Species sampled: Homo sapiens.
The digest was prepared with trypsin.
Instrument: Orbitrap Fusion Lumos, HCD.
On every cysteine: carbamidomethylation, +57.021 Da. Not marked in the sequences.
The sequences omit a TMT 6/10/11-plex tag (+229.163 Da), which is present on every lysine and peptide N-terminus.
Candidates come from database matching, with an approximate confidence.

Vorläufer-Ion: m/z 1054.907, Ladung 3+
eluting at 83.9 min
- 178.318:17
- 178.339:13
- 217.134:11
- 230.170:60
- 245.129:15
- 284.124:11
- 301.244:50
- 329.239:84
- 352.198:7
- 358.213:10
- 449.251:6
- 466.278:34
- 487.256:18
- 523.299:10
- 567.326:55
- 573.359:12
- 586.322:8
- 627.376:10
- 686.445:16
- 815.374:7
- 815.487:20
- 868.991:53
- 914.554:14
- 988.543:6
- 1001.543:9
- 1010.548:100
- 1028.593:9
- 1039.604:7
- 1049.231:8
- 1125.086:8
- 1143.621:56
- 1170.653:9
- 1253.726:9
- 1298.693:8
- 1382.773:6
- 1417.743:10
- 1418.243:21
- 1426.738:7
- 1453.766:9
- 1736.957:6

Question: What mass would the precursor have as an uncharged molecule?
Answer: 3161.699 Da, obtained as 3 × (m/z − 1.00728).

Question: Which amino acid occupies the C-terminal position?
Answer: Arginine, symbol R.

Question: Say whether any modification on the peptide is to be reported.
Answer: No, none to report.

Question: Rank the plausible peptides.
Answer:
1. VPFLEVNDPGEPSGLETLKDTPPPR (secure, 99%)

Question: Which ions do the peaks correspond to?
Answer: 217.13: int PF-CO | 230.17: cleaved tag | 245.13: int PF | 284.12: int PGE | 301.24: a(1) | 329.24: b(1) | 352.20: y(3)-NH3 | 358.21: int PFL | 449.25: y(4)-NH3 | 466.28: y(4) | 487.26: int PFLE | 567.33: y(5) | 573.36: b(3) | 586.32: int PFLEV | 627.38: y(9)++ | 686.45: b(4) | 815.49: b(5) | 868.99: y(14)++ | 914.55: b(6) | 1001.54: y(17)-H2O++ | 1010.55: y(17)++ | 1028.59: b(7) | 1039.60: y(7) | 1049.23: parent-NH3+++ | 1125.09: y(19)++ | 1143.62: b(8) | 1253.73: y(9) | 1298.69: b(20)++ | 1382.77: y(10) | 1417.74: y(24)++ | 1418.24: y(24)++ isotope | 1426.74: b(11) | 1736.96: y(14)

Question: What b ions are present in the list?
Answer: b1, b3, b4, b5, b6, b7, b8, b11 and b20.

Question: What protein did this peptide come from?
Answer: Sulfotransferase 1A3 (SULT1A3, P0DMM9), residues 79 to 103.

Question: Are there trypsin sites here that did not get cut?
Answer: 1 left uncut: after K19.

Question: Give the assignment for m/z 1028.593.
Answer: The peak at m/z 1028.593 comes from b(7), that is, the first 7 residues (VPFLEVN), charge 1+.